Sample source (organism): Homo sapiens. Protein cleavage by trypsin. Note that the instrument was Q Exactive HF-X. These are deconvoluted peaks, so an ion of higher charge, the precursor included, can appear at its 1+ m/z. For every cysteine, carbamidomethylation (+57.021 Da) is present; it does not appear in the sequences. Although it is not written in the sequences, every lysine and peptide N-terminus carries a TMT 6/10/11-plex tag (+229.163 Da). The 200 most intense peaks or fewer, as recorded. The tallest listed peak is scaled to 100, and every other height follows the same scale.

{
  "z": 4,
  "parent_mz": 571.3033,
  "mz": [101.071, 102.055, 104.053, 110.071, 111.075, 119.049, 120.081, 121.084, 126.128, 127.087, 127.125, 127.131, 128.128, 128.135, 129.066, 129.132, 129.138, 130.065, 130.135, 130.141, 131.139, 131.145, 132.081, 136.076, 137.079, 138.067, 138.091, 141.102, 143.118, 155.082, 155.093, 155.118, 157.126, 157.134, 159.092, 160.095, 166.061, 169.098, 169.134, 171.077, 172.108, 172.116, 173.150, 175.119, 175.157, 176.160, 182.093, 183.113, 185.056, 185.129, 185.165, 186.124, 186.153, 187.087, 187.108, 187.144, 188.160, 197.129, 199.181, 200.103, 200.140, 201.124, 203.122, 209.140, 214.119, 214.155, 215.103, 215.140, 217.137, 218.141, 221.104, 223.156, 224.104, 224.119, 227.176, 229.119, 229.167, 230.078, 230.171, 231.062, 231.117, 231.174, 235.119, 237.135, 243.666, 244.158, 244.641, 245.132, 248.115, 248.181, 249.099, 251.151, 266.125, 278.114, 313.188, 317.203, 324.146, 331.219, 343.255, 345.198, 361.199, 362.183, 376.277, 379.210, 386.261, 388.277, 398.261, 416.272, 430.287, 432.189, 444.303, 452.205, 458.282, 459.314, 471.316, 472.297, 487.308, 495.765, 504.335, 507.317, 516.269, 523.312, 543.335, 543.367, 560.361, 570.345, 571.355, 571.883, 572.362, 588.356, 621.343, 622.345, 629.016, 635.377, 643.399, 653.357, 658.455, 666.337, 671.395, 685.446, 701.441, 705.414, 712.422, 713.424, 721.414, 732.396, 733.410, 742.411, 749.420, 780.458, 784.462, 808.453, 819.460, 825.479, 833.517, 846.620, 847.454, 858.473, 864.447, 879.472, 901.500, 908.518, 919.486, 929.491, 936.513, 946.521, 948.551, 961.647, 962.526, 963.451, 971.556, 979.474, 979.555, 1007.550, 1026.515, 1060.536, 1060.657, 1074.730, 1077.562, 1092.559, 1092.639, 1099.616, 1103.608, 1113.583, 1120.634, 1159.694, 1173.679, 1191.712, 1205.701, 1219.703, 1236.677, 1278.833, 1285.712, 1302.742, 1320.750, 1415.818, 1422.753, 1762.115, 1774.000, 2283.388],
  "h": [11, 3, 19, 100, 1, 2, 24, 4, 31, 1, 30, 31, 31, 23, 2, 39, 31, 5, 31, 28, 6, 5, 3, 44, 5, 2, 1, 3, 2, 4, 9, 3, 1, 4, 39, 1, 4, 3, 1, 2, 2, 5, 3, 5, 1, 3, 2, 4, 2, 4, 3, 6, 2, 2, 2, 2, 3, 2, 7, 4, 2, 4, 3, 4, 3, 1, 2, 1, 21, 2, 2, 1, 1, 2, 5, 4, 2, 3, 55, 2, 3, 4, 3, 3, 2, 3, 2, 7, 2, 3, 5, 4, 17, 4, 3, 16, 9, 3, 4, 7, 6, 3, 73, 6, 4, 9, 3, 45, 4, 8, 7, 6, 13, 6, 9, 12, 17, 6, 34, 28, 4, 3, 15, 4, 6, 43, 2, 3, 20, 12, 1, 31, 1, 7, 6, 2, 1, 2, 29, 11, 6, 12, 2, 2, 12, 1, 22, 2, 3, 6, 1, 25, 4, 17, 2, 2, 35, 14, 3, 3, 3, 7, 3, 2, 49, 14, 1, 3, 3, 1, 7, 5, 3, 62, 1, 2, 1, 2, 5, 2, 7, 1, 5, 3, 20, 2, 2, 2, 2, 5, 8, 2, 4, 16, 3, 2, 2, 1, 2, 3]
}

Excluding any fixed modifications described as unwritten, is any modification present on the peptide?
No reportable modification.

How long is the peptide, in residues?
Peptide length = 16 residues.

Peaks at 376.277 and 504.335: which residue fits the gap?
A difference of 128.058 is observed; it matches glutamine (Q), residue mass 128.059.

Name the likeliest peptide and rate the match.
SVPGYNVMILDDNMQK
Posterior probability: 0.99

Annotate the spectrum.
101.071 is imm Q | 104.053 is imm M | 126.128 is reporter ion | 127.125 is reporter ion | 127.131 is reporter ion | 128.128 is reporter ion | 128.135 is reporter ion | 129.132 is reporter ion | 129.138 is reporter ion | 130.135 is reporter ion | 130.141 is reporter ion | 131.139 is reporter ion | 131.145 is reporter ion | 136.076 is imm Y | 137.079 is imm Y 13C | 230.171 is tag ion | 231.174 is tag ion 13C | 244.158 is y_2-NH3 2+ | 317.203 is b_1 | 376.277 is y_1 | 388.277 is a_2 | 398.261 is b_2-H2O | 416.272 is b_2 | 432.189 is internal PGYN | 487.308 is y_2-NH3 | 504.335 is y_2 | 635.377 is y_3 | 705.414 is a_5 | 732.396 is y_4-NH3 | 733.410 is b_5 | 749.420 is y_4 | 819.460 is a_6 | 847.454 is b_6 | 864.447 is y_5 | 929.491 is b_7-NH3 | 946.521 is b_7 | 979.474 is y_6 | 1060.536 is b_8-NH3 | 1077.562 is b_8 | 1092.559 is y_7 | 1285.712 is b_10-H2O

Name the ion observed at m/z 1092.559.
The peak at m/z 1092.559 comes from y_7, that is, the last 7 residues (LDDNMQK), charge 1+.

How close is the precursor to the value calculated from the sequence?
From the calculated m/z, 571.3036, an error of -0.5 ppm follows.